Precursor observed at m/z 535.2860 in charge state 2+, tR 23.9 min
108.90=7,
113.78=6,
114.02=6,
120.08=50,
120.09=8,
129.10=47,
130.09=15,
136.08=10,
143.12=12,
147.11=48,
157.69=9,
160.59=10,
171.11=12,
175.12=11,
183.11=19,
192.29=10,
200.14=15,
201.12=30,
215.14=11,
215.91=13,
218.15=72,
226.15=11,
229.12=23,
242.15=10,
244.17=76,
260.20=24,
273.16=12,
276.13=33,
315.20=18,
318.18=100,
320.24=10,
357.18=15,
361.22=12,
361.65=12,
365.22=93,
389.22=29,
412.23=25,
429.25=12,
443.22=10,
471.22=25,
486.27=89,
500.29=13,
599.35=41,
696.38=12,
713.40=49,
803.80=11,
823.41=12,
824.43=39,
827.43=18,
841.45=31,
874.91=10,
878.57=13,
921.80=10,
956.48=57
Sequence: LDQNIGNAPK, probability 99%
Calculated mass: 1068.5564 Da; Precursor error: +1.0 ppm; Matched intensity: 49%; Neutral mass: 1068.557 Da
Matched peaks:
108.90=7 none,
113.78=6 none,
114.02=6 none,
120.08=50 none,
120.09=8 none,
129.10=47 y1-H2O+,
130.09=15 y1-NH3+,
136.08=10 none,
143.12=12 int IG-CO,
147.11=48 y1+,
157.69=9 none,
160.59=10 none,
171.11=12 int IG,
175.12=11 none,
183.11=19 none,
192.29=10 none,
200.14=15 none,
201.12=30 a2+,
215.14=11 none,
215.91=13 none,
218.15=72 none,
226.15=11 y2-H2O+,
229.12=23 b2+,
242.15=10 none,
244.17=76 y2+,
260.20=24 none,
273.16=12 none,
276.13=33 none,
315.20=18 y3+,
318.18=100 none,
320.24=10 none,
357.18=15 b3+,
361.22=12 none,
361.65=12 none,
365.22=93 none,
389.22=29 none,
412.23=25 y4-NH3+,
429.25=12 y4+,
443.22=10 none,
471.22=25 b4+,
486.27=89 y5+,
500.29=13 none,
599.35=41 y6+,
696.38=12 none,
713.40=49 y7+,
803.80=11 none,
823.41=12 none,
824.43=39 y8-NH3+,
827.43=18 none,
841.45=31 y8+,
874.91=10 none,
878.57=13 none,
921.80=10 none,
956.48=57 y9+

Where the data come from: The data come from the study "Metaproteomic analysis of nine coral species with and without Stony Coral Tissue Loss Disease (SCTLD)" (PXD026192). The proteins underwent trypsin digestion. Spectra from Orbitrap Fusion Lumos.